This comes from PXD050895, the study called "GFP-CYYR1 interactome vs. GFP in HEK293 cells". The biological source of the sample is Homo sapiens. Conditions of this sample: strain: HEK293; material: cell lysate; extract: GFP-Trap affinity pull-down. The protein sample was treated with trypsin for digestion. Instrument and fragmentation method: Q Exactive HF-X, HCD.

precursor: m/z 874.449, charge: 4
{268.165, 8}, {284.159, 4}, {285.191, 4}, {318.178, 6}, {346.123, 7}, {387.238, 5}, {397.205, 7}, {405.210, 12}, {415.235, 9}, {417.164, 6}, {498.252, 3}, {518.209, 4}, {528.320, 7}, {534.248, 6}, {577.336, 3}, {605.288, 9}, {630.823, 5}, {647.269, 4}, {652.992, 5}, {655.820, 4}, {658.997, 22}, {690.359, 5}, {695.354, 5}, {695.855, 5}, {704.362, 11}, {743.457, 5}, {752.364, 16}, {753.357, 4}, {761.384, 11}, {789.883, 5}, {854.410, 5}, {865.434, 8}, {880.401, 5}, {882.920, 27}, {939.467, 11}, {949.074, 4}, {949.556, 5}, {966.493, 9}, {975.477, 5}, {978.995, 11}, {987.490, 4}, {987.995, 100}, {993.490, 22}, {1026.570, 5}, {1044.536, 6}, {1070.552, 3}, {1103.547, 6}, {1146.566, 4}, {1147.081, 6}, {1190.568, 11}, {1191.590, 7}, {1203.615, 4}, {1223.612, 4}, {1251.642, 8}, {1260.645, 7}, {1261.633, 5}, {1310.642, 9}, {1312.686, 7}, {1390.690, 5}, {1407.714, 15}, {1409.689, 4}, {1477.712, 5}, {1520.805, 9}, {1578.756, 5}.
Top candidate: TDEATFSKIPIGFIPLGETSSLSHTLFAESGNK
Certainty: 0.99
Mods: none; Theoretical neutral mass: 3493.7617 Da; Share of listed intensity explained: 80%; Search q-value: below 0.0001; Species: Homo sapiens; Precursor neutral mass: 3493.767 Da; Order not fixed by the main ion series: T1-E3, F6-K8, P10-I11, S21-L22, G31-K33
Fragment matches: 268.165 [internal PIG]; 318.178 [y3]; 346.123 [b3]; 397.205 [internal PLGE]; 405.210 [y4]; 415.235 [internal PIGF]; 417.164 [b4]; 498.252 [internal PLGET]; 518.209 [b5]; 528.320 [internal PIGFI]; 534.248 [y5]; 605.288 [y6]; 630.823 [b12++]; 647.269 [b6-H2O]; 658.997 [y19+++]; 695.354 [b13-H2O++]; 695.855 [y13++]; 704.362 [b13++]; 752.364 [y7]; 789.883 [y15++]; 854.410 [y16++]; 865.434 [y8]; 880.401 [b8]; 882.920 [y17++]; 939.467 [y18++]; 966.493 [y9]; 975.477 [b9-H2O]; 978.995 [y19-H2O++]; 987.995 [y19++]; 993.490 [b9]; 1044.536 [y20++]; 1103.547 [y10]; 1146.566 [y22++]; 1190.568 [y11]; 1203.615 [b11]; 1251.642 [y24++]; 1260.645 [b12]; 1390.690 [y13]; 1407.714 [b13]; 1477.712 [y14]; 1520.805 [b14]; 1578.756 [y15]